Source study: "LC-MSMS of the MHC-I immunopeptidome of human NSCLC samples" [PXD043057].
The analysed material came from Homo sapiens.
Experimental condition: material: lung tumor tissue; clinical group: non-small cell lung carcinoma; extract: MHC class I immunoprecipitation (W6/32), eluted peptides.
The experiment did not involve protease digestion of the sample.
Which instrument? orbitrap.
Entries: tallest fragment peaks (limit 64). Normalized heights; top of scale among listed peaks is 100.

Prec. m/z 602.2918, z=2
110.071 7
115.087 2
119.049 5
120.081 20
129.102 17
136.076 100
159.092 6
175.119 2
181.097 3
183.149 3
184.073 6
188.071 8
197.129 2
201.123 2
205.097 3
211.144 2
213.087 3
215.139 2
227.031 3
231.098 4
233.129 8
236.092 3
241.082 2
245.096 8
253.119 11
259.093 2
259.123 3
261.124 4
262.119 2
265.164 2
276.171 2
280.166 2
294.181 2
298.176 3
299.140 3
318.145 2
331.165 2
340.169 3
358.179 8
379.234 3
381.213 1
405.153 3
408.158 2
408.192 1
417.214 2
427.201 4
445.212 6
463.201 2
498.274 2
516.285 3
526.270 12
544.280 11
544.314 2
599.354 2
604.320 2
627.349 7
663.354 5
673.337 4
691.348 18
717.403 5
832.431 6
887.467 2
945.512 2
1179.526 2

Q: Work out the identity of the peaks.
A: F immonium 120.081 | Y immonium 136.076 | b2-CH4SO 181.097 | internal PL-CO 183.149 | internal LS 201.123 | internal PL 211.144 | internal PY-CO 233.129 | b2 245.096 | y2 253.119 | internal PY 261.124 | internal PLS-H2O 280.166 | b3-CH4SO 294.181 | internal PLS 298.176 | b3-H2O 340.169 | b3 358.179 | b4-CH4SO 381.213 | internal FPY 408.192 | a4 417.214 | b4-H2O 427.201 | b4 445.212 | a5 516.285 | b5-H2O 526.270 | b5 544.280 | internal PLSVF 544.314 | b6-CH4SO 627.349 | a6 663.354 | b6-H2O 673.337 | b6 691.348 | b8-CH4SO 887.467

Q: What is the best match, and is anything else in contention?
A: M(ox)PLSVFPYYA
Chance of being right: 99%

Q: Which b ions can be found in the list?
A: b2, b3, b4, b5 and b6.

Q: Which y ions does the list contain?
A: y2.

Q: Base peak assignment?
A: The signal at m/z 136.076 corresponds to Y immonium, namely the immonium ion of tyrosine.